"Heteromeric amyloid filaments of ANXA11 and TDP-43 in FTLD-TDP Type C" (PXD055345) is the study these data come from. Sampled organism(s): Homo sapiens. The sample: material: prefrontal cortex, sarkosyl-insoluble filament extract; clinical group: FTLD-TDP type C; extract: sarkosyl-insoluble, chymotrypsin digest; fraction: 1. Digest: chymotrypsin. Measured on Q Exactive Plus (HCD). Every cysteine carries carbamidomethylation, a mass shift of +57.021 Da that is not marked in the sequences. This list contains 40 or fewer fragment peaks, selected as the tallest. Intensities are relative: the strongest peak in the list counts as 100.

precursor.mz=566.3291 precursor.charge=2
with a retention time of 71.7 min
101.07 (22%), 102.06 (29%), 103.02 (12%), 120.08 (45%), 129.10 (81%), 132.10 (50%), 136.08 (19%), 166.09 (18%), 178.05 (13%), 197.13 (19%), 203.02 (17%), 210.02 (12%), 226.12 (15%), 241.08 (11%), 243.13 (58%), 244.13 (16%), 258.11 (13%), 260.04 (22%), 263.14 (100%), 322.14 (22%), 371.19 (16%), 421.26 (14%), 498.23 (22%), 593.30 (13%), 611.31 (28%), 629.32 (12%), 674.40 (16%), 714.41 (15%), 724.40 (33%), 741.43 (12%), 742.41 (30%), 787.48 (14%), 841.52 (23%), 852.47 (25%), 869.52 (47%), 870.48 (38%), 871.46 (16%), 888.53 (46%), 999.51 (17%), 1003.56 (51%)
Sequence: KDTIARALPF (near certain, 99%)
Modifications: none | Formula: C52H86N14O14 | Share of listed intensity explained: 36%
Peak annotations:
166.09	y1
263.14	y2
674.40	y6
787.48	y7
888.53	y8
1003.56	y9
244.13	b2
869.52	b8
226.12	b2-H2O
841.52	a8
120.08	imm F